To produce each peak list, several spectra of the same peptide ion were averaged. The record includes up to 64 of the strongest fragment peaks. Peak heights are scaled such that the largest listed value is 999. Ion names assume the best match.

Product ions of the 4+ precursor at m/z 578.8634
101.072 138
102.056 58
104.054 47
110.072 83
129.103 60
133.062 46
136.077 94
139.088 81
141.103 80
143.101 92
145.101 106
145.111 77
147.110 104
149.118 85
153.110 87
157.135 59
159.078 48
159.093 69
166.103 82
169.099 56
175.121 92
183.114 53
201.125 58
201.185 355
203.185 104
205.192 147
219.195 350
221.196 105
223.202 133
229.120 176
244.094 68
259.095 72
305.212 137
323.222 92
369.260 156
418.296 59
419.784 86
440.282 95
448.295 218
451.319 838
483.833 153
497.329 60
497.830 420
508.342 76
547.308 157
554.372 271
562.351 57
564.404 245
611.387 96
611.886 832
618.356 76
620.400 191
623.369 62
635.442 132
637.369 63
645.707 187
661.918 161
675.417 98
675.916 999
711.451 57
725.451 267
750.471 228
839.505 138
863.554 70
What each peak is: 675.92 [b7 2+], 451.32 [y1], 611.89 [b6 2+], 497.83 [b4 2+], 554.37 [b5 2+], 725.45 [b8 2+], 564.40 [y2], 750.47 [y4], 448.30 [b3 2+], 229.12 [LD internal], 369.26 [b1 2+], 101.07 [imm Q], 839.51 [b10 2+], 305.21 [intact tag], 635.44 [y3], 419.78 [b2 2+], 863.55 [y5], 244.09 [DQ internal], 201.13 [LD-CO internal], 159.08 [TG internal]
Assignment: (+304.21)-K(+304.21)TGVLDQVLDALK(+304.21)
ID confidence: 99%
Formula: C83[13C]21H182N25[15N]3O29
Matched intensity: 55%
Backbone bonds with an ion: 12 of 12
Protein match: NADPH-dependent aldehyde reductase YqhD (yqhD, Q46856)
Residues: 43-55
Order not fixed by the main ion series: none

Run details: The sample was taken from Escherichia coli. MS/MS fragmentation: HCD.